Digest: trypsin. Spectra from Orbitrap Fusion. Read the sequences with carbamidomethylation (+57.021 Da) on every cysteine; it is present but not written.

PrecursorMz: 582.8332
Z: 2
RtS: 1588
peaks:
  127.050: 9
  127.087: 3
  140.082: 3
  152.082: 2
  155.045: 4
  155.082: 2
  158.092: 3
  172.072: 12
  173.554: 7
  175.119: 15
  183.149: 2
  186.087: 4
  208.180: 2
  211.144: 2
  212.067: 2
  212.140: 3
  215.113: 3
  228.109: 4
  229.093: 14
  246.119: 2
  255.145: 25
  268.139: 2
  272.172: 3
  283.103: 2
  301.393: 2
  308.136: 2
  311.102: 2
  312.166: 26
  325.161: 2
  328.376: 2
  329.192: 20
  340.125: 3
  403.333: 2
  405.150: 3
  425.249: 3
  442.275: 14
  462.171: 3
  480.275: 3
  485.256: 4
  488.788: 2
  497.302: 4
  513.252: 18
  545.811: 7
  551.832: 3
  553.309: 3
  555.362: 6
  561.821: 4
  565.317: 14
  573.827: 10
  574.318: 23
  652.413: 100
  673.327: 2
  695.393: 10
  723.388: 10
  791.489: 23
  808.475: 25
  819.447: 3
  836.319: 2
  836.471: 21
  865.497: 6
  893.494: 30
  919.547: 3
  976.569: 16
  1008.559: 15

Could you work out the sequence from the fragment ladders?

Taking the precursor at m/z 582.8332 with its charge of 2+, we get a neutral mass of 1163.652 Da.

The y-ion series, read from the C-terminus, with a start of 19.018 (water plus a proton):
y1 175.119: +156.101 = R
y2 272.172: +97.053 = P
y3 329.192: +57.020 = G
y4 442.275: +113.083 = L/I
y5 555.362: +113.087 = L/I
y6 652.413: +97.051 = P
Taking the last y ion from MH+ leaves 512.25 = residues not identified by this step

b series from the N-terminal end, starting value H+ (1.007):
b2 172.072: +171.065 = a gap that could be G + N
b3 229.093: +57.021 = G
b5 513.252: +284.159 = a gap that could be Q + R
b7 723.388: +210.136 = a gap that could be L/I + P
b8 836.471: +113.083 = L/I
b9 893.494: +57.023 = G
The whole peptide (MH+ - H2O) lies 253.15 above the last b ion, matching a gap that could be P + R

Putting the steps together: [171.065]G[284.159]PLLGPR. This is not a full sequence. Read L as L or I.

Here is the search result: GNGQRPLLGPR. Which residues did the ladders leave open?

Gap 171.065 -> GN (171.064)
Gap 284.159 -> QR (284.160)
Calculated mass 1163.652 Da; observed 1163.652 Da.

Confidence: 99%
Peak identities:
m/z 127.09: internal GP-CO
m/z 155.05: b(2)-NH3
m/z 155.08: internal GP
m/z 158.09: y(1)-NH3
m/z 172.07: b(2)
m/z 175.12: y(1)
m/z 183.15: internal PL-CO
m/z 186.09: internal GQ
m/z 211.14: internal PL
m/z 212.07: b(3)-NH3
m/z 229.09: b(3)
m/z 255.15: y(2)-NH3
m/z 272.17: y(2)
m/z 312.17: y(3)-NH3
m/z 329.19: y(3)
m/z 340.13: b(4)-NH3
m/z 425.25: y(4)-NH3
m/z 442.28: y(4)
m/z 485.26: a(5)
m/z 488.79: y(9)-NH3^2+
m/z 497.30: y(9)^2+
m/z 513.25: b(5)
m/z 545.81: y(10)-NH3^2+
m/z 555.36: y(5)
m/z 573.83: parent-H2O^2+
m/z 574.32: parent-NH3^2+
m/z 652.41: y(6)
m/z 695.39: a(7)
m/z 723.39: b(7)
m/z 791.49: y(7)-NH3
m/z 808.48: a(8)
m/z 819.45: b(8)-NH3
m/z 836.47: b(8)
m/z 865.50: a(9)
m/z 893.49: b(9)
m/z 919.55: y(8)-NH3
m/z 976.57: y(9)-NH3